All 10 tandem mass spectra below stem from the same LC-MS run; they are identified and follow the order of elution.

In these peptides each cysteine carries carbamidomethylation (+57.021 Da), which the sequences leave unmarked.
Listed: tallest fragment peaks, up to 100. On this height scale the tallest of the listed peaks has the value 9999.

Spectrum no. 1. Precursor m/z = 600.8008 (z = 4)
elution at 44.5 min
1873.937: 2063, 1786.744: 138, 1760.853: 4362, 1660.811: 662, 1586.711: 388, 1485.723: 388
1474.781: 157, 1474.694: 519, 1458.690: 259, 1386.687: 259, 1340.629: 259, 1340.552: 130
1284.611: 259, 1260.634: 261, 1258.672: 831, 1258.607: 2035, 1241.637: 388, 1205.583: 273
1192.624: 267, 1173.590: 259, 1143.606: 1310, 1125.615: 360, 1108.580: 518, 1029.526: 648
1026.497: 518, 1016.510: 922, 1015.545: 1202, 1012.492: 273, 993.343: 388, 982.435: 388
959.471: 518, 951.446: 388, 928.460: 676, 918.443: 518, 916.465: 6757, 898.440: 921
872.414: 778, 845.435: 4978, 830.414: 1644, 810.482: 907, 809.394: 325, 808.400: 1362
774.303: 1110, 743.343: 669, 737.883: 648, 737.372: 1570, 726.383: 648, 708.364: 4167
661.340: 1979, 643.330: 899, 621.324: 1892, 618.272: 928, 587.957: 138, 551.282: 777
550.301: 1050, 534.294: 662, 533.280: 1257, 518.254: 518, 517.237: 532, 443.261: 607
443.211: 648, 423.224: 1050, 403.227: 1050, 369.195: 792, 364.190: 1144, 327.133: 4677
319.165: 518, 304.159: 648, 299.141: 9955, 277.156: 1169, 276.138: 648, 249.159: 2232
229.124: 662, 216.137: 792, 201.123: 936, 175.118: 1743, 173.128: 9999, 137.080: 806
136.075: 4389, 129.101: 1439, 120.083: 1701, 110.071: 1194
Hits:
1) SIYYITGESKDQVAHSAFVER [high, 99%]
Calculated mass: 2399.1757 Da; Mass error: -0.7 ppm; Cleavages seen: 18 of 20; Order taken from the database: S1-I2, G7-E8
Ions assigned: 110.071 is immonium H | 120.083 is immonium F | 136.075 is immonium Y | 137.080 is immonium Y isotope | 173.128 is a2 | 175.118 is y1 | 201.123 is b2 | 249.159 is internal IY-CO | 277.156 is internal IY | 299.141 is internal YY-CO | 304.159 is y2 | 327.133 is internal YY | 364.190 is b3 | 403.227 is y3 | 423.224 is y7(2+) | 533.280 is y4-NH3 | 550.301 is y4 | 621.324 is y5 | 708.364 is y6 | 737.372 is y13(2+) | 830.414 is y15(2+) | 845.435 is y7 | 872.414 is y16-NH3(2+) | 898.440 is y8-H2O | 916.465 is y8 | 928.460 is y17-H2O(2+) | 1015.545 is y9 | 1143.606 is y10 | 1258.607 is y11 | 1386.687 is y12 | 1760.853 is y16 | 1873.937 is y17

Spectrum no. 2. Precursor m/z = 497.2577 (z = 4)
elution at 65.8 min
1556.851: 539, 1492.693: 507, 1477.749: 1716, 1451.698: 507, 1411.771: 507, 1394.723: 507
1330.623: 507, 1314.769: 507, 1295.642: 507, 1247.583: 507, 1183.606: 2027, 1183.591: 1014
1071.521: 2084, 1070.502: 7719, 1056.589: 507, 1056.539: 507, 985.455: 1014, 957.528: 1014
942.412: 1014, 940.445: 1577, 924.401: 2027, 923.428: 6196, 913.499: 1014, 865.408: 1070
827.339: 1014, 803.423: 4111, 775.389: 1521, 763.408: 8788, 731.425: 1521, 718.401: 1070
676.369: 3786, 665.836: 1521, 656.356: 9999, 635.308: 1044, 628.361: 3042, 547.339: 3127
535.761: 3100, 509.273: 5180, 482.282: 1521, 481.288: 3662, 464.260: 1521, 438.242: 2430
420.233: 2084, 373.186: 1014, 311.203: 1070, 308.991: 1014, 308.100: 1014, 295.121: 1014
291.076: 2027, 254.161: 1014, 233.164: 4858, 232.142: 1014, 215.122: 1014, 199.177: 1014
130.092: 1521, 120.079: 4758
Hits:
1) RPPSAFFIFCSEFRPK [high, 99%]
Calculated mass: 1984.9982 Da; Mass error: +1.8 ppm; Cleavages seen: 10 of 15; Order taken from the database: R1-P2, P3-S4, F13-K16
Ions assigned: 120.079 is immonium F | 254.161 is b2 | 420.233 is b4-H2O | 438.242 is b4 | 535.761 is y8(2+) | 547.339 is y4 | 656.356 is b6 | 665.836 is y10(2+) | 676.369 is y5 | 763.408 is y6 | 803.423 is b7 | 923.428 is y7 | 1070.502 is y8 | 1183.591 is y9 | 1477.749 is y11

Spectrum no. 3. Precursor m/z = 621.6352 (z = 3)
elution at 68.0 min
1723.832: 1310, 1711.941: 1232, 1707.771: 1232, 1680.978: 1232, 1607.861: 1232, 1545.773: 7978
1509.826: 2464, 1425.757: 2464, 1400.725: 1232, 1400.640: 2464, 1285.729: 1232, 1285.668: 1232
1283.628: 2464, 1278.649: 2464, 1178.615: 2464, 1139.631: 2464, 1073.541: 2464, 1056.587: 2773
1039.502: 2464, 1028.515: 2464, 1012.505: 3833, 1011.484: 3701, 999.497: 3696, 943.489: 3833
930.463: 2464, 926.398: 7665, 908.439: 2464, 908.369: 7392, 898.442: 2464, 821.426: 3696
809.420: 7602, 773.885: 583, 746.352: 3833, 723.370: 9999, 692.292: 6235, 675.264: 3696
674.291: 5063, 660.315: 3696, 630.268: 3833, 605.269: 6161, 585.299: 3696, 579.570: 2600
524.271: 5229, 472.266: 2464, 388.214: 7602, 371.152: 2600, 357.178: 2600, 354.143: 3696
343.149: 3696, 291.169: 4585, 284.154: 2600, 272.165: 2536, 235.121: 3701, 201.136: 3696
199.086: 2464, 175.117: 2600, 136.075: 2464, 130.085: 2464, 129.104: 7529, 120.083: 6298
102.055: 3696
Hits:
1) (+42.01)-ADRGYSFSLTTFSPSGK [fairly high, 90%]
Calculated mass: 1861.8846 Da; Mass error: -0.5 ppm; Cleavages seen: 7 of 16; Order taken from the database: A1-Y5, F7-S8, T11-S13, S15-K17
Ions assigned: 120.083 is immonium F | 129.104 is y1-H2O | 130.085 is y1-NH3 | 136.075 is immonium Y | 291.169 is y3 | 388.214 is y4 | 605.269 is b5 | 674.291 is b6-H2O | 675.264 is b6-NH3 | 692.292 is b6 | 723.370 is y7 | 926.398 is b8 | 1039.502 is b9

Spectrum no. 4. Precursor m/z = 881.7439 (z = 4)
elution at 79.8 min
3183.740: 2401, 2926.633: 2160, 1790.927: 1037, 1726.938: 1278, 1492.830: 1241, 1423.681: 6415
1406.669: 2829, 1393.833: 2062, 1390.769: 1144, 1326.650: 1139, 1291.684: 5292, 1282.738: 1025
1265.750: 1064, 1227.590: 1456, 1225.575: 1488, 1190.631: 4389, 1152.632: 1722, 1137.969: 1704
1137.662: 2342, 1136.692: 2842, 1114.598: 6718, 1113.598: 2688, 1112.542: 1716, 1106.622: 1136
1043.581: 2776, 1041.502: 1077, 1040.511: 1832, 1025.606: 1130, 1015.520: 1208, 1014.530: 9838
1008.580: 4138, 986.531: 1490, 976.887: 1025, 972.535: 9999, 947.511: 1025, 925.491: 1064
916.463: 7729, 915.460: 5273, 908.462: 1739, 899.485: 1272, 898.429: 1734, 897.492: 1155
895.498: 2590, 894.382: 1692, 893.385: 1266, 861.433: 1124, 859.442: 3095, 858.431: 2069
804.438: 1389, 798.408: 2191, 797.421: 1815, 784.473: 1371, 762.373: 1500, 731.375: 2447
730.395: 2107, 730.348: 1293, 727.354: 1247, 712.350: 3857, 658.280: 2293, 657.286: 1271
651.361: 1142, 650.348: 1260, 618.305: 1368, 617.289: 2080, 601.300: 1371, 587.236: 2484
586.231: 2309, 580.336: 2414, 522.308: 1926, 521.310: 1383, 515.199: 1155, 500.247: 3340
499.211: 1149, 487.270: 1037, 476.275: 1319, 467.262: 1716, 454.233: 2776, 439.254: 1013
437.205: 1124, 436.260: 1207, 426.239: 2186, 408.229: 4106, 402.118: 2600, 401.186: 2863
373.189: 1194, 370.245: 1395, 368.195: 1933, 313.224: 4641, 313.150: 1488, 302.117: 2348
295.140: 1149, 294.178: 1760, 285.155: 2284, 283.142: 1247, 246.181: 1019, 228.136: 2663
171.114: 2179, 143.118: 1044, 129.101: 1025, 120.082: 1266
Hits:
1) IGGIGTVPVGRVETGVLKPGM(+15.99)VVTFAPANLTTEVK [fairly high, 90%]
Calculated mass: 3522.9484 Da; Mass error: -0.5 ppm; Cleavages seen: 14 of 34; Order taken from the database: I1-G2, G5-V7, P8-V16, L17-K18, P19-V22, P27-A28, N29-T31, T32-E33, V34-K35
Ions assigned: 120.082 is immonium F | 129.101 is y1-H2O | 143.118 is a2 | 171.114 is b2 | 228.136 is b3 | 246.181 is y2 | 476.275 is y4 | 580.336 is b7-H2O | 804.438 is y7 | 972.535 is y9 | 1043.581 is y10 | 1190.631 is y11 | 1291.684 is y12 | 1390.769 is y13 | 1492.830 is b16 | 1726.938 is y17-CH4SO | 1790.927 is y17 | 2926.633 is y28 | 3183.740 is y31

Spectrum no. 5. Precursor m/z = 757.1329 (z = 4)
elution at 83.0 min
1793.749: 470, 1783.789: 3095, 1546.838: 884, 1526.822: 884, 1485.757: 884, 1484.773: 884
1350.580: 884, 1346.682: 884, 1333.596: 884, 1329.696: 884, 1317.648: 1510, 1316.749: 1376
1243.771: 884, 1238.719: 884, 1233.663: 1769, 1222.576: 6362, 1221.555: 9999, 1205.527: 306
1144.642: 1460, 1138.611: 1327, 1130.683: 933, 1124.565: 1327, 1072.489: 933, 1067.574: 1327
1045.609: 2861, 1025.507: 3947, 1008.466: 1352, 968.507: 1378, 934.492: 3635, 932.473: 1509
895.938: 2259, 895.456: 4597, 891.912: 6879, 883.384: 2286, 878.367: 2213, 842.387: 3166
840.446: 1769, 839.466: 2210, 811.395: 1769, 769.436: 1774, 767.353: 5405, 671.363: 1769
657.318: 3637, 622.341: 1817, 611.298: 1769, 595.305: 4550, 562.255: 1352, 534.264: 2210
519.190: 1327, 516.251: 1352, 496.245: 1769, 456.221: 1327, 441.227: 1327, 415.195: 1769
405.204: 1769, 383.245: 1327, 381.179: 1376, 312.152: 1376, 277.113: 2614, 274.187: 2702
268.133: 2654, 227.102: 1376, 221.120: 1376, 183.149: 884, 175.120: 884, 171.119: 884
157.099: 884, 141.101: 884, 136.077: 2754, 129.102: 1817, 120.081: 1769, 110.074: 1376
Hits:
1) FKLPPGEYLVVPSTFEPNKDGDFCLR [fairly high, 90%]
Calculated mass: 3024.5055 Da; Mass error: -1.0 ppm; Cleavages seen: 8 of 25; Order taken from the database: F1-E7, L9-V10, P12-E16, P17-D20, G21-D22, F23-L25
Ions assigned: 120.081 is immonium F | 136.077 is immonium Y | 175.120 is y1 | 381.179 is internal PPGE | 415.195 is internal NKDG | 562.255 is internal PSTFE | 595.305 is y4 | 611.298 is y10(2+) | 767.353 is y6 | 769.436 is b7 | 883.384 is y15-NH3(2+) | 891.912 is y15(2+) | 932.473 is b8 | 1144.642 is b10 | 1221.555 is y10 | 1333.596 is y11-NH3

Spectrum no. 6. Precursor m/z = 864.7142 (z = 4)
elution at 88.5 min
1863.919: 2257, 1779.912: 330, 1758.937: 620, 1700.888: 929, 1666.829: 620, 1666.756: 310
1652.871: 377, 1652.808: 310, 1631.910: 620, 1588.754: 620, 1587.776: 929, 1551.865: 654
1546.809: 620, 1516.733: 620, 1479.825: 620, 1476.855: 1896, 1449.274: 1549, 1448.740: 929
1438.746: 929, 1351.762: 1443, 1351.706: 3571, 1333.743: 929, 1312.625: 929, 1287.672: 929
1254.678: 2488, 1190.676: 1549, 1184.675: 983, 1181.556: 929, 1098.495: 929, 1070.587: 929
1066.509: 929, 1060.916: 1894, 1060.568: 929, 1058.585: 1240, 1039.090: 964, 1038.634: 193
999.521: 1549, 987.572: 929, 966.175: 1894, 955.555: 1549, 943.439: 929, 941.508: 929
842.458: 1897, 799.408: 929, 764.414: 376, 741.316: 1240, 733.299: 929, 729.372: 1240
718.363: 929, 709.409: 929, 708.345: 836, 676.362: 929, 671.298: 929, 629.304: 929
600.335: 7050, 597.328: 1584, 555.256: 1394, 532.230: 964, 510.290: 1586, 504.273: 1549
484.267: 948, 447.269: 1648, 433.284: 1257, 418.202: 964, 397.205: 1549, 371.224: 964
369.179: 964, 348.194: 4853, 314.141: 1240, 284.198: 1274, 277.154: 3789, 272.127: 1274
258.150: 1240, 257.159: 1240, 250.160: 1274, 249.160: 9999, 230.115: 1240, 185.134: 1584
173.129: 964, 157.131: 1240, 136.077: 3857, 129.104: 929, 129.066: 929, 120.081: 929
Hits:
1) YIAIVSTTVETSDPEKEIKPALDLLEPVEQK [fairly high, 90%]
Calculated mass: 3454.8334 Da; Mass error: -1.7 ppm; Cleavages seen: 12 of 30; Order taken from the database: Y1-I2, I4-V5, S6-E17, A21-L22, P27-K31
Ions assigned: 136.077 is immonium Y | 249.160 is a2 | 257.159 is y2-H2O | 258.150 is y2-NH3 | 277.154 is b2 | 284.198 is internal AIV | 348.194 is b3 | 397.205 is internal PALD | 510.290 is internal PALDL | 597.328 is internal PEKEI | 600.335 is y5 | 729.372 is y6 | 842.458 is y7 | 955.555 is y8 | 966.175 is y26(3+) | 1060.568 is y29(3+) | 1070.587 is y9 | 1254.678 is y11 | 1333.743 is y12-H2O | 1351.762 is y12 | 1448.740 is y26(2+) | 1479.825 is y13 | 1588.754 is b15-H2O | 1863.919 is b17

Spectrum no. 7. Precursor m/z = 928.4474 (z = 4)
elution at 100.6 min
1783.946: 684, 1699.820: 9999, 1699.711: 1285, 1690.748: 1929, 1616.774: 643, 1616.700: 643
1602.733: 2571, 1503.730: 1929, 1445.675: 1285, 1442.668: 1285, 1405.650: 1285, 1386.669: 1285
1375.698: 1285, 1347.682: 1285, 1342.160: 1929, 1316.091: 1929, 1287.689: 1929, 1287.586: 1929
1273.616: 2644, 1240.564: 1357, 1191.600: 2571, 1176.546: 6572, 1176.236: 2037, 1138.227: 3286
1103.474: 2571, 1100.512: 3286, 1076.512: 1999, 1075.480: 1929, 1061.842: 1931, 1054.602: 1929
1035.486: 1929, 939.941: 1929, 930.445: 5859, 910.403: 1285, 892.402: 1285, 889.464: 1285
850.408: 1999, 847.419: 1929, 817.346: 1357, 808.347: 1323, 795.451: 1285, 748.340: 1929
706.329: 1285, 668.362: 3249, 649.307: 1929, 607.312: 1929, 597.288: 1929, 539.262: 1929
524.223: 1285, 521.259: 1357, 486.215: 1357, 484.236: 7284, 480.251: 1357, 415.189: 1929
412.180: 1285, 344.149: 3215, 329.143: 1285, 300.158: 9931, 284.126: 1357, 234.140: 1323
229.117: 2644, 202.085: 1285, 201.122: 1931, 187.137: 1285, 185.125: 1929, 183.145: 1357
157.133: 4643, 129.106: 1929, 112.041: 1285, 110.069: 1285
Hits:
1) ALDLDALDNSHPIEVDVGHPSEVDEIFDAISYSK [fairly high, 90%]
Calculated mass: 3709.7635 Da; Mass error: -0.8 ppm; Cleavages seen: 14 of 33; Order taken from the database: A1-L2, L4-D5, A6-D8, N9-S10, P12-I13, E14-H19, S21-E22, D24-I26, F27-D28, A29-I30, S31-K34
Ions assigned: 110.069 is immonium H | 157.133 is a2 | 201.122 is internal IS | 229.117 is internal LD | 300.158 is b3 | 484.236 is y4 | 668.362 is y6 | 850.408 is y15(2+) | 930.445 is y8 | 1061.842 is y29(3+) | 1076.512 is b30(3+) | 1176.236 is y32(3+) | 1273.616 is y23(2+) | 1287.586 is y11 | 1342.160 is y24(2+) | 1347.682 is a13 | 1375.698 is b13 | 1386.669 is y12 | 1442.668 is y26(2+) | 1602.733 is y14 | 1699.820 is y15

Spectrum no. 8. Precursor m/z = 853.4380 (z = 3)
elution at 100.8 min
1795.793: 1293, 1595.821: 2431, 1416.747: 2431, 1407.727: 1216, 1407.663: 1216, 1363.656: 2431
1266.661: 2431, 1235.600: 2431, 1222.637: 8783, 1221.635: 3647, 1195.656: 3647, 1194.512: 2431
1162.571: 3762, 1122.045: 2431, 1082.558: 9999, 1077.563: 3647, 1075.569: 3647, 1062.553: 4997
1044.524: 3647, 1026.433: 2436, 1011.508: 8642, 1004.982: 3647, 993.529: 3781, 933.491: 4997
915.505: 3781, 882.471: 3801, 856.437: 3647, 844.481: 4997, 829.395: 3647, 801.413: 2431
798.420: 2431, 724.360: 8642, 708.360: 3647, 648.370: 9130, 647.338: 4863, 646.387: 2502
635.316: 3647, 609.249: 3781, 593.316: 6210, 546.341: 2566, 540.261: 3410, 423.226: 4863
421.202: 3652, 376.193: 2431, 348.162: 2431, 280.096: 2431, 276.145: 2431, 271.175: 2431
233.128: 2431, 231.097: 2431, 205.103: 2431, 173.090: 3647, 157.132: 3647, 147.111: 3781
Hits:
1) GSIYKVPSTETEALASSLMGLFEK [fairly high, 90%]
Calculated mass: 2557.2986 Da; Mass error: -2.5 ppm; Cleavages seen: 12 of 23; Order taken from the database: G1-Y4, K5-V6, P7-T9, T11-E12, S16-L18, G20-L21, F22-E23
Ions assigned: 147.111 is y1 | 421.202 is b4 | 423.226 is y3 | 593.316 is y5 | 648.370 is b6 | 724.360 is y6 | 915.505 is b9-H2O | 933.491 is b9 | 1011.508 is y9 | 1044.524 is b10-H2O | 1062.553 is b10 | 1082.558 is y10 | 1195.656 is y11 | 1266.661 is y12 | 1363.656 is b13

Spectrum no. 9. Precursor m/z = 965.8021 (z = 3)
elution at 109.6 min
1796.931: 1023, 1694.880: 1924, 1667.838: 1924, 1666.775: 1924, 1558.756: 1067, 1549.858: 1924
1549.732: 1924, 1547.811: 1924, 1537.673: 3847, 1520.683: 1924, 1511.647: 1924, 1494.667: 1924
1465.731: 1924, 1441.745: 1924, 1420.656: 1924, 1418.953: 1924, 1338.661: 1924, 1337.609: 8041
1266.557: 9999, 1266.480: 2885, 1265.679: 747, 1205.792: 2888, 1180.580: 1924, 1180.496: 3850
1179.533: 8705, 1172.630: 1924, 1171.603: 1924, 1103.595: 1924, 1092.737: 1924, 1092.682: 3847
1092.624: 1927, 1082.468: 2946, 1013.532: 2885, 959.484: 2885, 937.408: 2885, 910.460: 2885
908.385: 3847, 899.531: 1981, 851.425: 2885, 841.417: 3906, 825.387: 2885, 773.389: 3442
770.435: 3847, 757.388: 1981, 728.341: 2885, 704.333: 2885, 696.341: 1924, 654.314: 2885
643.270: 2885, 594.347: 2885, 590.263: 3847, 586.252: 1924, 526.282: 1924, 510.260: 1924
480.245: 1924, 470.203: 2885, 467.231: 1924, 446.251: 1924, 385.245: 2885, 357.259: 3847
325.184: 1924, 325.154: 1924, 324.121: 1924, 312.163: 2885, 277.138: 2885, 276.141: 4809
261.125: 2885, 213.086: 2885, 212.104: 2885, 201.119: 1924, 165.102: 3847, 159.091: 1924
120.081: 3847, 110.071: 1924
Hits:
1) FQPGETLTEILETVASPEQETEYQR [fairly high, 90%]
Calculated mass: 2894.3822 Da; Mass error: +0.8 ppm; Cleavages seen: 9 of 24; Order taken from the database: F1-Q2, P3-L7, T8-L11, E12-V14, E18-Q19, T21-R25
Ions assigned: 120.081 is immonium F | 276.141 is b2 | 590.263 is y9(2+) | 643.270 is b6-NH3 | 696.341 is y5 | 773.389 is b7 | 825.387 is y6 | 1082.468 is y8 | 1179.533 is y9 | 1266.557 is y10 | 1337.609 is y11 | 1441.745 is b13-H2O | 1520.683 is y13-NH3 | 1666.775 is y14 | 1796.931 is b17-NH3

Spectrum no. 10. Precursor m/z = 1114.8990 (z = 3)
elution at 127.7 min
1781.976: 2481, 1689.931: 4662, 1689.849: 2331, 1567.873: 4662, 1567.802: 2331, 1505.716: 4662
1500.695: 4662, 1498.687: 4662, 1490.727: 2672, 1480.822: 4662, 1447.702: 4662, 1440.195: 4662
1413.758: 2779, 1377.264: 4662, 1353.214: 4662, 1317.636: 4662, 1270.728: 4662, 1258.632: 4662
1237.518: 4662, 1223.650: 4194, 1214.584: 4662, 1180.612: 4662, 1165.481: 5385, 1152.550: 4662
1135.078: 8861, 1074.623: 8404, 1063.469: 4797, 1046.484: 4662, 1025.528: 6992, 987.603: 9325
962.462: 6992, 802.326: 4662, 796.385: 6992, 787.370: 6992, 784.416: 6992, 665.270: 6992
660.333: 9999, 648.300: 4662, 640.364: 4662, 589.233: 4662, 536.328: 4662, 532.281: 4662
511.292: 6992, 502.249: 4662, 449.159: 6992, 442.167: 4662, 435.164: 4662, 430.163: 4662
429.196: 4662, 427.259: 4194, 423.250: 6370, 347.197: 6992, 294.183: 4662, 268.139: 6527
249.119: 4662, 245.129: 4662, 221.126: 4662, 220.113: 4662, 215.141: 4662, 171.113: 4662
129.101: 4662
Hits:
1) KAFDDAIAELDQLTEDSYKDSTLIMQLLR [fairly high, 90%]
Calculated mass: 3341.6701 Da; Mass error: +1.5 ppm; Cleavages seen: 7 of 28; Order taken from the database: K1-A6, I7-L10, D11-Q12, L13-D16, Y18-D20, T22-R29
Ions assigned: 648.300 is b6 | 987.603 is y8 | 1074.623 is y9 | 1135.078 is y19(2+) | 1317.636 is b12 | 1480.822 is y12 | 1567.873 is y13

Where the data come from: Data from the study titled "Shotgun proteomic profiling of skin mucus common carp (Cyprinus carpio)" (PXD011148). The analysed material came from Cyprinus carpio. Conditions of this sample: material: skin mucus; treatment: non-exposed control; group: non-exposed control. Proteins were subjected to digestion with trypsin. Mass spectrometer: TripleTOF 5600.